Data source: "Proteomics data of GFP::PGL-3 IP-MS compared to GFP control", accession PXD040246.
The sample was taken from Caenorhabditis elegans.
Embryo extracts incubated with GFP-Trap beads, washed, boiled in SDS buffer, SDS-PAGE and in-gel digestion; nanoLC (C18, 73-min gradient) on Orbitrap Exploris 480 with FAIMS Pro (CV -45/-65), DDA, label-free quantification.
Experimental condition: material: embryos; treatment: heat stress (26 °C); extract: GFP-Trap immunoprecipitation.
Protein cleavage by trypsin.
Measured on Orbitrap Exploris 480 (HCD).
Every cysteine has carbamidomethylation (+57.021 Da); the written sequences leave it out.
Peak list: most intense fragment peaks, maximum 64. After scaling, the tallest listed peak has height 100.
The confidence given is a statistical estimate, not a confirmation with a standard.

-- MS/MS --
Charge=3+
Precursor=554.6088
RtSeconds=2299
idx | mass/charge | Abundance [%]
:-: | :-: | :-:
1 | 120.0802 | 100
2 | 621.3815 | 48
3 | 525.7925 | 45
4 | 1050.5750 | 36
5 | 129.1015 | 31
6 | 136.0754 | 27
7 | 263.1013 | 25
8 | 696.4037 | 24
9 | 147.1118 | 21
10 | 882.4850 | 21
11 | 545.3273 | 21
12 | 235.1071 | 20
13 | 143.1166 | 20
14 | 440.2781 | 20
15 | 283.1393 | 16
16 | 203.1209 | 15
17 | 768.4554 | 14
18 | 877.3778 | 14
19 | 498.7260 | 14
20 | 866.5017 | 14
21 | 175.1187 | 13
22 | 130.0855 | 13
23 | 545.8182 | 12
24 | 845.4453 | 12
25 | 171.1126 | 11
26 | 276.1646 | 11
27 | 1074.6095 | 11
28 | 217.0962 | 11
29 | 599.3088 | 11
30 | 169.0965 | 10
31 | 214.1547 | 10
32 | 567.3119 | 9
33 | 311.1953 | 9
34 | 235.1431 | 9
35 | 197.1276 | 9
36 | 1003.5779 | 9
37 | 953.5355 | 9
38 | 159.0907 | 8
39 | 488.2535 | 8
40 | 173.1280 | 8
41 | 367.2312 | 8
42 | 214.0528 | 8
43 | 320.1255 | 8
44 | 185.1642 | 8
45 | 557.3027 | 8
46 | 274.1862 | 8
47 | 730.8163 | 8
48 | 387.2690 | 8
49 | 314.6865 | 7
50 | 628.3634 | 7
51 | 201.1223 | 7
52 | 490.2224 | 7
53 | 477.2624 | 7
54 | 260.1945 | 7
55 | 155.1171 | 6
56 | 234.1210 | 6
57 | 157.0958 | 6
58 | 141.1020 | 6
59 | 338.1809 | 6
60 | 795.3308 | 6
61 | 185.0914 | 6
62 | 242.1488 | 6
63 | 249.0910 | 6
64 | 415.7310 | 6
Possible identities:
  FDTTM[+15.9949]PANFPHIVR (confidence 0.99)
Elemental formula: C75H112N20O21S
Precursor mass error: +0.8 ppm
Bond coverage: 10 of 13
Protein's organism: Caenorhabditis elegans
Precursor neutral mass: 1660.805 Da
Order not shown by the fragments: F1-D2, P10-H11
Fragment annotation: 120.0802 = imm. F | 141.1020 = int. PA-CO | 169.0965 = int. PA | 175.1187 = y1 | 235.1071 = a2 | 249.0910 = int. TM[+15.9949] | 263.1013 = b2 | 274.1862 = y2 | 283.1393 = int. PAN | 311.1953 = y5++ | 387.2690 = y3 | 477.2624 = y8++ | 525.7925 = y9++ | 567.3119 = y10-CH4SO++ | 599.3088 = y10++ | 621.3815 = y5 | 768.4554 = y6 | 882.4850 = y7 | 953.5355 = y8 | 1050.5750 = y9